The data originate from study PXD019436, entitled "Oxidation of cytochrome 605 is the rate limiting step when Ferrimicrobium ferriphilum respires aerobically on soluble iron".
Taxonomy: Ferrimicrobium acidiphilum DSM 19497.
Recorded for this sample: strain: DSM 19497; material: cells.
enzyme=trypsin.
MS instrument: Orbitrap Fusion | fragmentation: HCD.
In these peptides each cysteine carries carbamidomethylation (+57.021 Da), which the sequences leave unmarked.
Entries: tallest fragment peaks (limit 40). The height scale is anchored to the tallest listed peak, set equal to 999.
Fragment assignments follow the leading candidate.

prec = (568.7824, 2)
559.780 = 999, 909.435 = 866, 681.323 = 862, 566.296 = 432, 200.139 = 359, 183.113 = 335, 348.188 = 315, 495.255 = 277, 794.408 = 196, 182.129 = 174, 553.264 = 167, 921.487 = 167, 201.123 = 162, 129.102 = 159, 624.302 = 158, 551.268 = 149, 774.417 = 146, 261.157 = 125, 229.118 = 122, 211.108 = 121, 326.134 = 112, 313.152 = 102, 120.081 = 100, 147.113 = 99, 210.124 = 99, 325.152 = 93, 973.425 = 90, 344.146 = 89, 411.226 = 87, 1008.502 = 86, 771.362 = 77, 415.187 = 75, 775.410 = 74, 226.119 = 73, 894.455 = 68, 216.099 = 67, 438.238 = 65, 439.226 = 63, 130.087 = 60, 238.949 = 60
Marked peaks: 147.113 y1+ | 261.157 y2+ | 348.188 y3+ | 495.255 y4+ | 566.296 y5+ | 681.323 y6+ | 794.408 y7+ | 909.435 y8+ | 1008.502 y9+ | 129.102 y1-H2O+ | 130.087 y1-NH3+ | 210.124 b2-H2O+ | 211.108 b2-NH3+ | 325.152 b3-H2O+ | 326.134 b3-NH3+ | 438.238 b4-H2O+ | 553.264 b5-H2O+ | 624.302 b6-H2O+ | 973.425 b9-NH3+ | 200.139 a2+ | 559.780 p-H2O++ | 201.123 internal-DL-CO | 229.118 internal-DL | 344.146 internal-DLD | 415.187 internal-DLDA | 120.081 imm(F)
Peptide call: QVDLDAFSNK
Confidence in the match: near certain, 99%
Monoisotopic mass: 1135.5510 Da | Error: -0.6 ppm | Matched intensity: 79% | Bond coverage: 9 of 9 | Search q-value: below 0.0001 | Source protein: Uncharacterized protein (FEAC_18280, A0A0D8FTL5)